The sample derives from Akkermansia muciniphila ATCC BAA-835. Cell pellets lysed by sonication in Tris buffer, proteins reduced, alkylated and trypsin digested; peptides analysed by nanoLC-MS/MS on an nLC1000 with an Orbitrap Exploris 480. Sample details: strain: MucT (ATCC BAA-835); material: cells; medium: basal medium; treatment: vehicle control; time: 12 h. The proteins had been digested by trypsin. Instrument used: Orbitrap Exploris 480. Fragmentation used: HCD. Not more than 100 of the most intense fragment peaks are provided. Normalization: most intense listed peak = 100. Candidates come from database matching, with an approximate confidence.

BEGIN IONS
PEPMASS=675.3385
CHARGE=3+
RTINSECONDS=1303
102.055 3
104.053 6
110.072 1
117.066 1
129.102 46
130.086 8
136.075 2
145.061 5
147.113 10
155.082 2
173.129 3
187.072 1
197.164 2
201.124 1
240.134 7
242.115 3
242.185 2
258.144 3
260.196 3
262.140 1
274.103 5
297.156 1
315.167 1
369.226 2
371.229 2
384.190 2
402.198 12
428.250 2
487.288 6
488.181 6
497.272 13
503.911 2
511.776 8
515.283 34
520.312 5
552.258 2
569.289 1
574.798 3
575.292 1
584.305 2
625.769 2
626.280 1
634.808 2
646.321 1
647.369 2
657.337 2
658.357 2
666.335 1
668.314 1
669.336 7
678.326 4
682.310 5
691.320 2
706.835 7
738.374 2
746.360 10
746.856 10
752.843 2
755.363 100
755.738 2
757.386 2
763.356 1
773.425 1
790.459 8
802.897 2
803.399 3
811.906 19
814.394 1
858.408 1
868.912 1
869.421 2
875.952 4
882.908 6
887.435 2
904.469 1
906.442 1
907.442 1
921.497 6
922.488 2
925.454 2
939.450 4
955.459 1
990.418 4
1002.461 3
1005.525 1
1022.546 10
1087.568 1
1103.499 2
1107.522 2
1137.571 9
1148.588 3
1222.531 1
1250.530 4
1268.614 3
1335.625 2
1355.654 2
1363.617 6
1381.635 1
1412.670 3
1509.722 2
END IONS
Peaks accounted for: [(147.113, "y1"), (260.196, "y2"), (520.312, "y4"), (790.459, "y6"), (921.497, "y7"), (1022.546, "y8"), (511.776, "y8 2+"), (1137.571, "y9"), (569.289, "y9 2+"), (1268.614, "y10"), (634.808, "y10 2+"), (1355.654, "y11"), (678.326, "y11 2+"), (1412.670, "y12"), (706.835, "y12 2+"), (1509.722, "y13"), (755.363, "y13 2+"), (811.906, "y14 2+"), (875.952, "y15 2+"), (584.305, "y15 3+"), (646.321, "y17 3+"), (145.061, "b2"), (274.103, "b3"), (402.198, "b4"), (515.283, "b5"), (258.144, "b5 2+"), (887.435, "b9"), (1002.461, "b10"), (1103.499, "b11"), (552.258, "b11 2+"), (752.843, "b14 2+"), (882.908, "b16 2+"), (939.450, "b17 2+"), (129.102, "y1-H2O"), (130.086, "y1-NH3"), (242.185, "y2-H2O"), (773.425, "y6-NH3"), (904.469, "y7-NH3"), (1005.525, "y8-NH3"), (746.360, "y13-H2O 2+"), (746.856, "y13-NH3 2+"), (802.897, "y14-H2O 2+"), (803.399, "y14-NH3 2+"), (384.190, "b4-H2O"), (497.272, "b5-H2O"), (738.374, "b8-H2O"), (869.421, "b9-H2O"), (117.066, "a2"), (487.288, "a5"), (669.336, "precursor-H2O 3+"), (155.082, "internal-PG"), (187.072, "internal-GE"), (242.115, "internal-PGS"), (297.156, "internal-GEK-H2O"), (315.167, "internal-GEK"), (371.229, "internal-EKL"), (428.250, "internal-GEKL"), (488.181, "internal-PGSMD"), (102.055, "imm(E)"), (104.053, "imm(M)"), (136.075, "imm(Y)")]
Matches:
1) SGEKLPGSMDTMNRPYLK (prob. 0.99)
Mods: none; Mass error: +3.4 ppm; Explained intensity: 84%; Cleavages seen: 15 of 17; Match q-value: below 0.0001; From protein: LamG domain-containing protein (Amuc_1989, B2UNT4); Order taken from the database: N13-R14, P15-Y16